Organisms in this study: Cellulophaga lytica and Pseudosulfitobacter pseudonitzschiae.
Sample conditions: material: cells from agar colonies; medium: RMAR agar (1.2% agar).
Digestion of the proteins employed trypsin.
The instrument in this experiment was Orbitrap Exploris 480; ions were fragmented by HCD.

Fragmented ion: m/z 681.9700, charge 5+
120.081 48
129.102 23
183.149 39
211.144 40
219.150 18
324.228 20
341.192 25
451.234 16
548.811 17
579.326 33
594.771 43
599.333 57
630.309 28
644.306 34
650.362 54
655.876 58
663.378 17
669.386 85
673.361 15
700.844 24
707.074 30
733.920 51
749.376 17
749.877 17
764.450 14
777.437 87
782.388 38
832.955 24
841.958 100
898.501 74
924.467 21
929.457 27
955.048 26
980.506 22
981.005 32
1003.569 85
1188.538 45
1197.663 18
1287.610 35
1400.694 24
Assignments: 341.192 [y3], 548.811 [y10^2+], 1197.663 [y11], 599.333 [y11^2+], 655.876 [y12^2+], 733.920 [y14^2+], 777.437 [y15^2+], 841.958 [y16^2+], 898.501 [y17^2+], 955.048 [y18^2+], 1003.569 [y19^2+], 669.386 [y19^3+], 707.074 [y20^3+], 782.388 [b7], 929.457 [b8], 1188.538 [b11], 594.771 [b11^2+], 1287.610 [b12], 644.306 [b12^2+], 1400.694 [b13], 700.844 [b13^2+], 749.376 [b14^2+], 129.102 [y1-H2O], 832.955 [y16-H2O^2+], 183.149 [int(LP-CO)], 211.144 [int(LP)], 324.228 [int(LPL)], 120.081 [immonium F], 749.877 [b14^2+ iso1]
Top candidate: LGIHTEMFSDGVLPLIESGVITGEDKVVKHGK [strong, 90%]
Modifications: none
Monoisotopic mass: 3404.8014 Da
Organism: Cellulophaga lytica